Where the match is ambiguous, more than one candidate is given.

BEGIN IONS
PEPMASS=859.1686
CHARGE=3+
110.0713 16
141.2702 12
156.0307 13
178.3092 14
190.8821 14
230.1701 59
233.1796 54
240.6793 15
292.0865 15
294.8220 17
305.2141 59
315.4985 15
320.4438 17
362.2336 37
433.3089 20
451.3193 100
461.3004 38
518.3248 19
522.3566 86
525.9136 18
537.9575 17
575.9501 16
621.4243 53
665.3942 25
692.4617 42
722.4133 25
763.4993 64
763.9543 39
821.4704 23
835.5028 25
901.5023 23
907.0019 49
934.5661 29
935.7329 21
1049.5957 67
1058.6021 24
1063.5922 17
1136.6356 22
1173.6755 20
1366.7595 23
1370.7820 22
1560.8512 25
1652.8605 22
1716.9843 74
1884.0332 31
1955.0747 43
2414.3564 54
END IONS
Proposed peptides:
- (+304.21)-GVGFGLVDSEK(+304.21)DAAVAK(+304.21)	0.99
Calculated mass: 2574.4839 Da; Error: +0.0 ppm; Backbone bonds with an ion: 14 of 16; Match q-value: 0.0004; Order not shown by the fragments: E10-D12
Peak annotations:
451.3193	y1
522.3566	y2
1049.5957	b8
763.4993	y5
305.2141	tag ion
621.4243	y3
907.0019	b12^2+
1955.0747	b14
692.4617	y4
763.9543	y9^2+
461.3004	b2
362.2336	b1
1884.0332	b13
934.5661	b7
835.5028	b6
665.3942	b4
722.4133	b5
821.4704	y10^2+
1136.6356	b9
433.3089	a2
518.3248	b3

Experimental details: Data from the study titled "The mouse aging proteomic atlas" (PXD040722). Sample organism: Mus musculus. Experimental condition: strain: C57BL/6J; genotype: wild type; mixed in run: ages 6, 15, 24 and 30 months. enzyme=trypsin. MS/MS acquired on Orbitrap Fusion Lumos.